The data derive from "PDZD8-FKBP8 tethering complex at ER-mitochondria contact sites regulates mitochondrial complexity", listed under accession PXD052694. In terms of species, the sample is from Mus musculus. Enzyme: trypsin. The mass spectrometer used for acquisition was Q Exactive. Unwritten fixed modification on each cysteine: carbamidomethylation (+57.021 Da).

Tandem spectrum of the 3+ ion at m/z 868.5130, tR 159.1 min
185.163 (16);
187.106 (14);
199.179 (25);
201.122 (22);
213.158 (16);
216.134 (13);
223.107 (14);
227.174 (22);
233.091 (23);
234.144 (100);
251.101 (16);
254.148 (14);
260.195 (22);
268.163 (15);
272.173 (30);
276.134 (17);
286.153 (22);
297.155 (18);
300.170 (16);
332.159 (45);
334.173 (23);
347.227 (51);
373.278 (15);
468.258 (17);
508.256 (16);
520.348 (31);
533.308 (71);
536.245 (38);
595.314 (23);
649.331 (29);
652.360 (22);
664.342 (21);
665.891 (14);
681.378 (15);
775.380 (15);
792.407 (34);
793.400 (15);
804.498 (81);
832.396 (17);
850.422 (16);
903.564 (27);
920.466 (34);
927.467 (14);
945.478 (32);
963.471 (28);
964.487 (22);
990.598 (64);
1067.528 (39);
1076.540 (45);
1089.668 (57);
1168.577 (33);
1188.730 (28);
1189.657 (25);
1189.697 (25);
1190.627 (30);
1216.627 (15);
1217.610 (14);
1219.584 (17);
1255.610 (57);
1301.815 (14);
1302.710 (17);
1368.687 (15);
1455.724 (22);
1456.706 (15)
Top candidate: VAYWSVGEALILLVVSVGQVFLLK
Certainty: 99%
Error: +1.3 ppm
Share of listed intensity explained: 24%
Protein: Transmembrane emp24 domain-containing protein 7 (Tmed7, D3YZZ5)
Position in protein: 186-209
Stretches of unproven order: V1-Y3, W4-L10, G18-V20, L23-K24
Interpreted peaks: y2 at 260.195 | b3 at 334.173 | y3 at 373.278 | y4 at 520.348 | y7 at 804.498 | y8 at 903.564 | y9 at 990.598 | b10 at 1076.540 | y10 at 1089.668 | y11 at 1188.730 | y12 at 1301.815 | b12 at 1302.710
Likely co-fragmented peptide: YSVWIGGSILASLSTFQQMWISK, 3+, precursor 868.12. Ions: y2 at 234.144 | b2 at 251.101 | y3 at 347.227 | y4 at 533.308 | b4 at 536.245 | b5 at 649.331 | y5 at 664.342 | y6 at 792.407 | y7 at 920.466 | y8 at 1067.528 | y9 at 1168.577 | y10 at 1255.610 | y11 at 1368.687 | y12 at 1455.724